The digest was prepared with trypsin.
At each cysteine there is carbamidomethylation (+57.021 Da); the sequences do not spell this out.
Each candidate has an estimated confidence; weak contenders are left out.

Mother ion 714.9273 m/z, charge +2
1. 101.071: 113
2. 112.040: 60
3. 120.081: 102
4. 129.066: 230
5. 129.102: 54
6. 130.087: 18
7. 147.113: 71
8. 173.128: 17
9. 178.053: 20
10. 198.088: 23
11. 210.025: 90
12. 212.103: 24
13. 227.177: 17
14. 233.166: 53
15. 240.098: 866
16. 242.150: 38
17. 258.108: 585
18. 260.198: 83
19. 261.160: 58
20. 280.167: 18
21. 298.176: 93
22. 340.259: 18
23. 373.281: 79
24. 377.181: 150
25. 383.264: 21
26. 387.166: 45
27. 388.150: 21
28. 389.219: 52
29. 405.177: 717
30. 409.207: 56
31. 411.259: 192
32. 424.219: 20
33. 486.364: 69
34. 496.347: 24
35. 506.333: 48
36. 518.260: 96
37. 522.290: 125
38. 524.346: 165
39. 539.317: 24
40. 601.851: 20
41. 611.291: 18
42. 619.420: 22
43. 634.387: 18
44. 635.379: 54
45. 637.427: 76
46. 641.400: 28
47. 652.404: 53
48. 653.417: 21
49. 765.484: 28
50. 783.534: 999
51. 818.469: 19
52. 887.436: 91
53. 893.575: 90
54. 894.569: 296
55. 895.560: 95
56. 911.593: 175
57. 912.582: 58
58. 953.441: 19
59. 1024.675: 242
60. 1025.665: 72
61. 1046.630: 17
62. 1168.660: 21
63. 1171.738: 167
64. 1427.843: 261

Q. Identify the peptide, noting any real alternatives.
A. (+42.01)-SQFLQPSIIILK
Probability: 99%
Lower-ranked matches: none found

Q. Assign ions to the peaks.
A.
- imm Q, 101.071
- imm F, 120.081
- y1-H2O, 129.102
- y1-NH3, 130.087
- y1, 147.113
- int. II, 227.177
- int. FL-CO, 233.166
- b2-H2O, 240.098
- int. LQ, 242.150
- b2, 258.108
- y2, 260.198
- int. FL, 261.160
- int. PSI-H2O, 280.167
- int. PSI, 298.176
- int. III, 340.259
- y3, 373.281
- a3, 377.181
- y7-H2O^2, 383.264
- b3-H2O, 387.166
- b3-NH3, 388.150
- int. QFL, 389.219
- b3, 405.177
- int. PSII, 411.259
- y4, 486.364
- b4, 518.260
- int. PSIII, 524.346
- int. PSIIIL, 637.427
- y11-H2O^2, 641.400
- y7, 783.534
- y8-H2O, 893.575
- y8-NH3, 894.569
- y8, 911.593
- y9, 1024.675
- y10, 1171.738

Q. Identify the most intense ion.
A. The peak at m/z 783.534 is the ion y7, which here means the last 7 residues (PSIIILK), charge 1+.

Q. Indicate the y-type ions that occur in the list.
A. y1, y2, y3, y4, y7, y8, y9 and y10.